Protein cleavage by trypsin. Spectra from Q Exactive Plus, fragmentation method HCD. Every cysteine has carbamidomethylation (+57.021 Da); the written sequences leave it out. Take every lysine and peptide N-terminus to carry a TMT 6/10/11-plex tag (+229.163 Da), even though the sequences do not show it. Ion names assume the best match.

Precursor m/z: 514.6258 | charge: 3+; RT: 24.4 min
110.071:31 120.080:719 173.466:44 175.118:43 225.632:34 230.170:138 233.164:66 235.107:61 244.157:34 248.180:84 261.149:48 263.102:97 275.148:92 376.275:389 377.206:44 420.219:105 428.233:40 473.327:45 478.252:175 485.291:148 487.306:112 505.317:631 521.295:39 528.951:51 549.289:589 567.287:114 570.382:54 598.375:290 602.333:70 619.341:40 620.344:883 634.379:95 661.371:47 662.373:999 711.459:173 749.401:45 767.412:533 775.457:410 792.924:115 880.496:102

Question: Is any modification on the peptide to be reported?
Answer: Yes, it is modified: oxidation on M1.

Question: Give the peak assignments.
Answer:
m/z 376.275: y1
m/z 505.317: y2
m/z 620.344: y3
m/z 767.412: y4
m/z 880.496: y5
m/z 377.206: b1
m/z 478.252: b2
m/z 549.289: b3
m/z 662.373: b4
m/z 775.457: b5
m/z 487.306: y2-H2O
m/z 244.157: y2-H2O^2
m/z 602.333: y3-H2O
m/z 749.401: y4-H2O
m/z 485.291: b3-CH4SO
m/z 598.375: b4-CH4SO
m/z 711.459: b5-CH4SO
m/z 521.295: a3
m/z 634.379: a4
m/z 235.107: internal FD-CO
m/z 263.102: internal FD
m/z 120.080: imm. F
m/z 230.170: intact tag

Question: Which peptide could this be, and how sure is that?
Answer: M[Oxidation]TAILFDEK
Reliability: confident, 99%

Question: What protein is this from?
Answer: Aminopeptidase (CTHT_0020550, G0S3C8, Chaetomium thermophilum), residues 294 to 302.